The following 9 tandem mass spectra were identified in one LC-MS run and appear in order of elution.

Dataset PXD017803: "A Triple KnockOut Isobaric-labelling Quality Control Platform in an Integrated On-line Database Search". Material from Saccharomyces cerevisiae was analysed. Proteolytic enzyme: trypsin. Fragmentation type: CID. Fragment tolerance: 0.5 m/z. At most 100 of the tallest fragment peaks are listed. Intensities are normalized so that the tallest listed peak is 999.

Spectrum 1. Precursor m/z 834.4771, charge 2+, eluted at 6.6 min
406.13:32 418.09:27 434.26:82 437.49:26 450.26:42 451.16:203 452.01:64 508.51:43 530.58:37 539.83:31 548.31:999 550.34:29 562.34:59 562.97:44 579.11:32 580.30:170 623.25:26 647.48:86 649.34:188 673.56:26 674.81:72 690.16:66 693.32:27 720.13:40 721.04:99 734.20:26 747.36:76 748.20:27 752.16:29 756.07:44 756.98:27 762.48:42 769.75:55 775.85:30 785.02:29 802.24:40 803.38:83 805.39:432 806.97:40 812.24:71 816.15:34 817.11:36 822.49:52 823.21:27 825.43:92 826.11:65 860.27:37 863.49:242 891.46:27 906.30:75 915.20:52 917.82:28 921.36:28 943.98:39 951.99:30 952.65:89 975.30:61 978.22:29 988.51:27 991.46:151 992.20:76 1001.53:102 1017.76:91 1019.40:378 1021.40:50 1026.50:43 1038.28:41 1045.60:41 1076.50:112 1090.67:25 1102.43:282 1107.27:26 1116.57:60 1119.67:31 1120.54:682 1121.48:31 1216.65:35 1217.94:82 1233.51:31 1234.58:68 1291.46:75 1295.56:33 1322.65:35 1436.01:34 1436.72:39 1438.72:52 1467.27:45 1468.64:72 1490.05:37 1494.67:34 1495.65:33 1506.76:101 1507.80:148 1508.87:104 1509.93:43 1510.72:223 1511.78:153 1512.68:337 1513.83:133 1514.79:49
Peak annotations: y1 +K[iTRAQ8plex] = 451.16, y2 +P = 548.31, y3 +T = 649.34, y4 +L = 762.48, y5 +T = 863.49, y8 +QQD = 1234.58, b2 +[iTRAQ8plex]-EQ = 562.34, b4 +QD = 805.39, b5 +T = 906.30, b6 +L = 1019.40, b7 +T = 1120.54, y8-H2O = 1216.65, b6-H2O = 1001.53, b7-H2O = 1102.43, a1 = 406.13, a6 = 991.46, b1 or y1-NH3 = 434.26, precursor-H2O(2+) = 825.43, y1 M+1 = 452.01, b7 M+1 = 1121.48
Interpretation: [iTRAQ8plex]-EQQDTLTPK[iTRAQ8plex]
Match probability: 99%

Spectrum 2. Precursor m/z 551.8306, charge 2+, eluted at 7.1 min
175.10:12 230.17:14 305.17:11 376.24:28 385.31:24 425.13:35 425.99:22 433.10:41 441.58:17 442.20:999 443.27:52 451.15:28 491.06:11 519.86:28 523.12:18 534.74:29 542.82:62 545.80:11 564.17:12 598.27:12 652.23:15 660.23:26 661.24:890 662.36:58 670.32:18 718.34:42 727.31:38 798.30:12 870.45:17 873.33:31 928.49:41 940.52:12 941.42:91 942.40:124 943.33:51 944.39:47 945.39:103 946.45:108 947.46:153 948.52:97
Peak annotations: y1 +R = 175.10, y3 +PL = 385.31, y4 +G = 442.20, b1 +[iTRAQ8plex]-Q = 433.10, b3 +LD = 661.24, b4 +G = 718.34, b6 +PL = 928.49, y4-NH3 = 425.13, precursor-H2O(2+) = 542.82, y4 M+1 = 443.27, b3 M+1 = 662.36
Interpretation: [iTRAQ8plex]-QLDGPLR
Match probability: 90%

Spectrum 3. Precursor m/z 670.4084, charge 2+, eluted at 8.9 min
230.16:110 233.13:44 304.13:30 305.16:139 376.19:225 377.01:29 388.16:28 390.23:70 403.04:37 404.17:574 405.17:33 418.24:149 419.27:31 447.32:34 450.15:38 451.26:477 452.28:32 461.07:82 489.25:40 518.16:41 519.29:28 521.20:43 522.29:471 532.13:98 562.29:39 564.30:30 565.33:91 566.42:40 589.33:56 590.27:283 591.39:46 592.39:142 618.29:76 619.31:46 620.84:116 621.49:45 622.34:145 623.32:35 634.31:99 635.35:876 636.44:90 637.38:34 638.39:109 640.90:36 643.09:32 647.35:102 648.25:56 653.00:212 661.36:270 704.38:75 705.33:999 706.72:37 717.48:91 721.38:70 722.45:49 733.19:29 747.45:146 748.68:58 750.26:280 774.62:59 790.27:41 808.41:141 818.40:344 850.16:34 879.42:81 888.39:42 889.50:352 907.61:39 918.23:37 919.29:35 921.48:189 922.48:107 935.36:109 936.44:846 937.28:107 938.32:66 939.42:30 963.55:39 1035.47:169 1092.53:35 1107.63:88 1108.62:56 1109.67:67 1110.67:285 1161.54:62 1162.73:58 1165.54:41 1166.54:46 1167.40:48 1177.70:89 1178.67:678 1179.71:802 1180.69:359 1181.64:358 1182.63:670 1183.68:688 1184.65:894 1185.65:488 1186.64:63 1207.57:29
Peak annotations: y1 +K[iTRAQ8plex] = 451.26, y2 +A = 522.29, y3 +I = 635.35, y4 +D = 750.26, y5 +E = 879.42, y6 +G = 936.44, b1 +[iTRAQ8plex]-V = 404.17, b3 +GE = 590.27, b4 +D = 705.33, b5 +I = 818.40, b6 +A = 889.50, a1 = 376.19, a3 = 562.29, precursor-H2O(2+) = 661.36, b1 M+1 = 405.17, y1 M+1 = 452.28, b3 M+1 = 591.39, y3 M+1 = 636.44, y6 M+1 = 937.28
Interpretation: [iTRAQ8plex]-VGEDIAK[iTRAQ8plex]
Match probability: 99%

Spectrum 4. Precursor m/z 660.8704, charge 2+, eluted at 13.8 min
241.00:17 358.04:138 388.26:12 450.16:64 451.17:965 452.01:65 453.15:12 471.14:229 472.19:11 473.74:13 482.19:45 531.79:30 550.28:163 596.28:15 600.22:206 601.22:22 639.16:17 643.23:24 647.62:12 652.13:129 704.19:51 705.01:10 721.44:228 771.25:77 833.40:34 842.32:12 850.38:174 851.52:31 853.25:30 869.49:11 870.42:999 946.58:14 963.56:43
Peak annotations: y1 +K[iTRAQ8plex] = 451.17, y2 +V = 550.28, y4 +GN = 721.44, y5 +E = 850.38, y6 +I = 963.56, y6(2+) = 482.19, y7(2+) +V = 531.79, b3 +[Acetyl]-SEV = 358.04, b4 +I = 471.14, b5 +E = 600.22, b7 +GN = 771.25, b8 +V = 870.42, y4-NH3 = 704.19, y5-NH3 = 833.40, b2-H2O = 241.00, b6-H2O = 639.16, b8-NH3 = 853.25, y1 M+1 = 452.01, b4 M+1 = 472.19, b5 M+1 = 601.22, y4-NH3 M+1 = 705.01, y5 M+1 = 851.52
Interpretation: [Acetyl]-SEVIEGNVK[iTRAQ8plex]
Match probability: 99%

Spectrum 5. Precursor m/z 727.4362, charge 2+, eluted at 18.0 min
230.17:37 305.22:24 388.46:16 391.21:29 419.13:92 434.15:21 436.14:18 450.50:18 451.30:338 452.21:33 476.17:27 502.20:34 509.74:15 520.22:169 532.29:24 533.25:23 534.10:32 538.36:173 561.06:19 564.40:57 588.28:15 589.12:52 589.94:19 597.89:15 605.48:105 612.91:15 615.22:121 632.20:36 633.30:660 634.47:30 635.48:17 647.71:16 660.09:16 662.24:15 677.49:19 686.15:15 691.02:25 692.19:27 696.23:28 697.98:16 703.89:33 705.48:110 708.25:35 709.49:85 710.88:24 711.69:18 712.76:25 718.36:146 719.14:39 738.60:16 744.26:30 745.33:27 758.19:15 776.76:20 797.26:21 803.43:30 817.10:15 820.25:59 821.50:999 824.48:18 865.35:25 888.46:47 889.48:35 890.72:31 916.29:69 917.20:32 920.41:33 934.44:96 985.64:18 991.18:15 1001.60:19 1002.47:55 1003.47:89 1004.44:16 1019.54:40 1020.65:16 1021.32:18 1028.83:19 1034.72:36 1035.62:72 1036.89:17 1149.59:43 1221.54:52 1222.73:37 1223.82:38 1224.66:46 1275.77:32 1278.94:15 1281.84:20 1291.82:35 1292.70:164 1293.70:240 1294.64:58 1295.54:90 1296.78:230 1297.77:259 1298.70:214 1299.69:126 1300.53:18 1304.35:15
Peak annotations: y1 +K[iTRAQ8plex] = 451.30, y2 +S = 538.36, y4 +PW = 821.50, y5 +L = 934.44, y6 +T = 1035.62, b1 +[iTRAQ8plex]-N = 419.13, b2 +T = 520.22, b3 +L = 633.30, b6 +PWS = 1003.47, y1-NH3 = 434.15, y4-H2O = 803.43, b2-H2O = 502.20, b3-H2O = 615.22, a1 = 391.21, a3 = 605.48, a5 = 888.46, precursor-H2O(2+) = 718.36, y1 M+1 = 452.21, b3 M+1 = 634.47, b6 M+1 = 1004.44
Interpretation: [iTRAQ8plex]-NTLPWSK[iTRAQ8plex]
Match probability: 90%

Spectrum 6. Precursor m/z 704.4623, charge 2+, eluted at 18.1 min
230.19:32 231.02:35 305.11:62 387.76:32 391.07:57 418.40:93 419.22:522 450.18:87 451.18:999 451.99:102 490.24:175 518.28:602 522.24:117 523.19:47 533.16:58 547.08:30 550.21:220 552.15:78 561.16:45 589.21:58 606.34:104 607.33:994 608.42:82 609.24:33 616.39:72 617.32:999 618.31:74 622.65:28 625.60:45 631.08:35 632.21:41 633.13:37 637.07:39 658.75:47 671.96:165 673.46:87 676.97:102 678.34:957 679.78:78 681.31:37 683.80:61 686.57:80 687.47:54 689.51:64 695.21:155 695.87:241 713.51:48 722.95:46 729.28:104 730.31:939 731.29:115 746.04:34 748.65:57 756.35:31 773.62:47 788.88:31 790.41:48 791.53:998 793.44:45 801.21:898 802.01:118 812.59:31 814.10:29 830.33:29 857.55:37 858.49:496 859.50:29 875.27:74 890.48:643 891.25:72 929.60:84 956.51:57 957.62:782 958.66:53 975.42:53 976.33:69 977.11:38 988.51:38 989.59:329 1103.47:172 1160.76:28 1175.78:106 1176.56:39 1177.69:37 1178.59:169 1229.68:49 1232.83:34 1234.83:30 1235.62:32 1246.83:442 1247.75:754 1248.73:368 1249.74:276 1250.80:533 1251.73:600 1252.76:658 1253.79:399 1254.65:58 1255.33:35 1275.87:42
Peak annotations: y1 +K[iTRAQ8plex] = 451.18, y2 +V = 550.21, y3 +G = 607.33, y4 +A = 678.34, y5 +L = 791.53, y6 +V = 890.48, y7 +V = 989.59, b1 +[iTRAQ8plex]-N = 419.22, b2 +V = 518.28, b3 +V = 617.32, b4 +L = 730.31, b6 +AG = 858.49, b7 +V = 957.62, a2 = 490.24, precursor-H2O(2+) = 695.21, y1 M+1 = 451.99, y3 M+1 = 608.42, b3 M+1 = 618.31, b4 M+1 = 731.29, b6 M+1 = 859.50, b7 M+1 = 958.66
Interpretation: [iTRAQ8plex]-NVVLAGVK[iTRAQ8plex]
Match probability: 99%

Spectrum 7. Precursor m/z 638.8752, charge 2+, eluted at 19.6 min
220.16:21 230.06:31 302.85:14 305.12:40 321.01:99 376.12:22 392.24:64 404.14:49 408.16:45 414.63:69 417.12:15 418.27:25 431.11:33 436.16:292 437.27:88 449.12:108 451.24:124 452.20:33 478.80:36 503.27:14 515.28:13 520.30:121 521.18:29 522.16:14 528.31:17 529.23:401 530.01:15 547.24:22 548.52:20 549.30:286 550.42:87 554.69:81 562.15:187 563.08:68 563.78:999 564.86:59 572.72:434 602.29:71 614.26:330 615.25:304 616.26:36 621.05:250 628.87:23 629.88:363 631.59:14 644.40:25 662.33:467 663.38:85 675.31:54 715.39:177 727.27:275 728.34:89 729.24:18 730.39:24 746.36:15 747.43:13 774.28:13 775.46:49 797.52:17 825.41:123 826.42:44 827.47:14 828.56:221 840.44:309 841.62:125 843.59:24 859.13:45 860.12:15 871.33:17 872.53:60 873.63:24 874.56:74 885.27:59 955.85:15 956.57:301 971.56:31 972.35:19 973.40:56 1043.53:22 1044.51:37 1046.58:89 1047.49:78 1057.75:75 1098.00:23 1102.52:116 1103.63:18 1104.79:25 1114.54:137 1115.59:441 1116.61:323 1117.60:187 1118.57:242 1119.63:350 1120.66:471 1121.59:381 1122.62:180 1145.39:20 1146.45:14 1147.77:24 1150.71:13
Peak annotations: y6 = 730.39, b1 +[iTRAQ8plex]-L = 418.27, b2 +E = 547.24, b3 +D = 662.33, b4 +I = 775.46, b5 +V = 874.56, b7 +VE = 1102.52, b2-H2O = 529.23, b3-H2O = 644.40, precursor-H2O(2+) = 629.88, b3 M+1 = 663.38, b7 M+1 = 1103.63
Interpretation: [iTRAQ8plex]-LEDIVVER
Match probability: 90%

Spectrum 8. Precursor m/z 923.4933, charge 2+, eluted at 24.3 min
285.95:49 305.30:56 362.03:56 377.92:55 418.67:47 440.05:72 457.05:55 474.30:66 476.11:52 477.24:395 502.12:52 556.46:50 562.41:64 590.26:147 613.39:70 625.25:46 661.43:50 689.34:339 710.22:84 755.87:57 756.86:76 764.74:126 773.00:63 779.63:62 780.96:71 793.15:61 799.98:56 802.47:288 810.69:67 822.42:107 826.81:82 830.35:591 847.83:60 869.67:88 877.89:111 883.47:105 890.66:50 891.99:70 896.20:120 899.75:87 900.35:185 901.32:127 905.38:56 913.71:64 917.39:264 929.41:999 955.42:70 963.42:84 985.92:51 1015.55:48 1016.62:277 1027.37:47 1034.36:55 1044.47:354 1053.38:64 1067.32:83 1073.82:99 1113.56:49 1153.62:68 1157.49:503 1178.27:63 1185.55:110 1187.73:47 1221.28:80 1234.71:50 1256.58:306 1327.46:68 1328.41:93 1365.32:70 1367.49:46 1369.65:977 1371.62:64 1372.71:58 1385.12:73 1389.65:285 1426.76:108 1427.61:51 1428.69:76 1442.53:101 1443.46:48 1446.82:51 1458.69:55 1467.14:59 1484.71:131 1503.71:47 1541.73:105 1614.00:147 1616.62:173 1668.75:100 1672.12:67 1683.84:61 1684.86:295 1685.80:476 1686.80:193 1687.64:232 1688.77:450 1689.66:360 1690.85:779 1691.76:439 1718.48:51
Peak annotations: y5 = 457.05, y7 +GV = 613.39, y9 +GC[Carbamidomethyl] = 830.35, y10 +V = 929.41, y11 +D = 1044.47, y12 +L = 1157.49, y13 +V = 1256.58, y14 +L = 1369.65, y15 +D = 1484.71, b2 +[iTRAQ8plex]-GD = 477.24, b3 +L = 590.26, b4 +V = 689.34, b5 +L = 802.47, b6 +D = 917.39, b7 +V = 1016.62, b11 = 1389.65, b12 +G = 1446.82, b13 +G = 1503.71, y11-NH3 = 1027.37, b11-H2O = 1371.62, b12-H2O = 1428.69, a3 = 562.41, a4 = 661.43, b11-H2O M+1 = 1372.71
Interpretation: [iTRAQ8plex]-GDLVLDVGC[Carbamidomethyl]GVGGPAR
Match probability: 99%

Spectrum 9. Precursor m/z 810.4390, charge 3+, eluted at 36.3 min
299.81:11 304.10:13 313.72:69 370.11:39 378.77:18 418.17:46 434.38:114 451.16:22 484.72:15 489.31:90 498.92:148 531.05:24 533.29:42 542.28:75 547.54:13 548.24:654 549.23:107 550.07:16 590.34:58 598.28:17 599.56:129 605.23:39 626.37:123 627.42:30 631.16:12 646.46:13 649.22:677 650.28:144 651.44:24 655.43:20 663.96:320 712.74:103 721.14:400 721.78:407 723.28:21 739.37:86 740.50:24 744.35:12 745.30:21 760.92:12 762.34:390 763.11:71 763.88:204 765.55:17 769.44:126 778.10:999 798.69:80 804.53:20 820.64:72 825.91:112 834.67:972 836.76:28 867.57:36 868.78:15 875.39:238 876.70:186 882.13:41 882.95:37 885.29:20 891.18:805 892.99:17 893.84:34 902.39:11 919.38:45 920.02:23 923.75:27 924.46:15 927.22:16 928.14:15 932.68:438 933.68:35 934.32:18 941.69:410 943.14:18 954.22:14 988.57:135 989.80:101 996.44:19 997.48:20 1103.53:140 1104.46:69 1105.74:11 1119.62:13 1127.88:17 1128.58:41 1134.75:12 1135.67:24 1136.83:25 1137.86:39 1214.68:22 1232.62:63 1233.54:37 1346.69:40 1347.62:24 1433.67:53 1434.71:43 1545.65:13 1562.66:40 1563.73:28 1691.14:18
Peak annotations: y3 +FER = 451.16, y4 +P = 548.24, y5 +T = 649.22, y6 +L = 762.34, y7 +L = 875.39, y8 +L = 988.57, y9 +D = 1103.53, y10 +E = 1232.62, y11 +N = 1346.69, y12 +S = 1433.67, y13 +E = 1562.66, b1 +[iTRAQ8plex]-L = 418.17, b2 +A = 489.31, b3 +H = 626.37, b3(2+) = 313.72, b4 +L = 739.37, b4(2+) = 370.11, b5 +Q = 867.57, b5(2+) = 434.38, b6(2+) +E = 498.92, b7(2+) +S = 542.28, b8(2+) +N = 599.56, b9(2+) +E = 663.96, b10(2+) +D = 721.78, b11(2+) +L = 778.10, b12(2+) +L = 834.67, b13(2+) +L = 891.18, b14(2+) +T = 941.69, y6-NH3 = 745.30, b14-H2O(2+) = 932.68, b10-H2O(2+) or b10-NH3(2+) = 712.74, b12-NH3(2+) or b12-H2O(2+) = 825.91, y4 M+1 = 549.23, b3 M+1 = 627.42, y5 M+1 = 650.28, b4 M+1 = 740.50, y9 M+1 = 1104.46, y10 M+1 = 1233.54, y11 M+1 = 1347.62, y12 M+1 = 1434.71, y13 M+1 = 1563.73
Interpretation: [iTRAQ8plex]-LAHLQESNEDLLLTPFER
Match probability: 99%